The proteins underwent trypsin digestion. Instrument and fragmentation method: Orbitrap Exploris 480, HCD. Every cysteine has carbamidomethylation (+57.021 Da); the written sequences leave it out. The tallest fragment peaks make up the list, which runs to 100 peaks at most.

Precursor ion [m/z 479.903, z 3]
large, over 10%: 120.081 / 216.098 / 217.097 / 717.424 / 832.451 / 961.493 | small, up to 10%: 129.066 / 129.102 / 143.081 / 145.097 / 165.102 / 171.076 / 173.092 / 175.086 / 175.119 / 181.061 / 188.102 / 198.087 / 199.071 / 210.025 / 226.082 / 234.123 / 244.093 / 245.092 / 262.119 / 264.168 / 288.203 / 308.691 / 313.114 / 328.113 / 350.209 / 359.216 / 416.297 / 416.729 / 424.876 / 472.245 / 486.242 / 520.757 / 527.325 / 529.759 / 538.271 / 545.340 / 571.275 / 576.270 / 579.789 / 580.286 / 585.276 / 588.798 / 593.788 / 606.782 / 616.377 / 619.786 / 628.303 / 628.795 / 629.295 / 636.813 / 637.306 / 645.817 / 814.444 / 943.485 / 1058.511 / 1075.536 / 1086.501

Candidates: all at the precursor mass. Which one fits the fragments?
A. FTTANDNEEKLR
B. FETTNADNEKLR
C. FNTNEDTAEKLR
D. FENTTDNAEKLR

C, FNTNEDTAEKLR.

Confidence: 99%
Labelled peaks: 120.081 = Imm-F | 145.097 = int TA-CO | 173.092 = int TA | 175.119 = y1 | 188.102 = int NT-CO | 198.087 = int NT-H2O | 216.098 = int NT | 226.082 = int NE-H2O | 234.123 = a2 | 244.093 = int NE | 245.092 = b2-NH3 | 262.119 = b2 | 264.168 = y4-H2O++ | 288.203 = y2 | 308.691 = y5++ | 350.209 = y6-H2O++ | 359.216 = y6++ | 416.297 = y3 | 416.729 = y7++ | 472.245 = y8-H2O++ | 527.325 = y4-H2O | 529.759 = y9-NH3++ | 538.271 = y9++ | 545.340 = y4 | 579.789 = y10-H2O++ | 580.286 = y10-NH3++ | 588.798 = y10++ | 616.377 = y5 | 636.813 = y11-H2O++ | 637.306 = y11-NH3++ | 645.817 = y11++ | 717.424 = y6 | 814.444 = y7-H2O | 832.451 = y7 | 943.485 = y8-H2O | 961.493 = y8 | 1058.511 = y9-NH3 | 1075.536 = y9